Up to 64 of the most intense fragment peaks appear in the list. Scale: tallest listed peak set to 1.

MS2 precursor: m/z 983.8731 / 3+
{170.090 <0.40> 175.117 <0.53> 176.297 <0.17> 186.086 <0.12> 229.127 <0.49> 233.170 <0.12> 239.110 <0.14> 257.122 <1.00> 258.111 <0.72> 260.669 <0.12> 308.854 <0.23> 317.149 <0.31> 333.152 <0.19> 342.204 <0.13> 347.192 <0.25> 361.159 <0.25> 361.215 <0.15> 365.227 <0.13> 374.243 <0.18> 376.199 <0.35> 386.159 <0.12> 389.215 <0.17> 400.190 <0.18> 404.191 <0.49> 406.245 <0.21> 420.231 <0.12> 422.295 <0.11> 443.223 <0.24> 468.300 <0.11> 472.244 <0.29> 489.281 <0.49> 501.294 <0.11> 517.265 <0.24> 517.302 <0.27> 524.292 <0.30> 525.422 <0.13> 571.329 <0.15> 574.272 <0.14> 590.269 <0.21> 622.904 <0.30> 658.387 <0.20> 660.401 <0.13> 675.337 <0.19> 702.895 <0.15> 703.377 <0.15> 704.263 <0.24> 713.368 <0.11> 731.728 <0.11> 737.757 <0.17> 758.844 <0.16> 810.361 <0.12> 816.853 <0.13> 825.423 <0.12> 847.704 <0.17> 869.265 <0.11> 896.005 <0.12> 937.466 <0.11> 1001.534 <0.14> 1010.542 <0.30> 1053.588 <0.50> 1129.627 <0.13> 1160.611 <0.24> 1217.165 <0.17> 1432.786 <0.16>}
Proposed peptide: AGQFLLDVSQTTVVSGIRNFLINETAR
Est. probability: 90%
PTMs: none; Monoisotopic mass: 2948.5720 Da; Bond coverage: 9 of 26; Precursor neutral mass: 2948.597 Da
What each peak is: y1 175.117 | a3 229.127 | b3-H2O 239.110 | b3 257.122 | internal SQT 317.149 | internal GQF 333.152 | internal LLD 342.204 | y3 347.192 | internal FLL 374.243 | a4 376.199 | internal QFL 389.215 | b4 404.191 | a5 489.281 | b5 517.265 | y5 590.269 | y6 703.377 | y18-NH3(2+) 1001.534 | y19(2+) 1053.588 | b11 1160.611 | y22(2+) 1217.165

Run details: The material is from Gallus gallus. The sample: strain: Hy-line Brown; material: serum; heat stress: chronic cyclic 27-35 °C; method: nanoLC-MS/MS Q-TOF positive mode. Proteolysis was carried out with trypsin.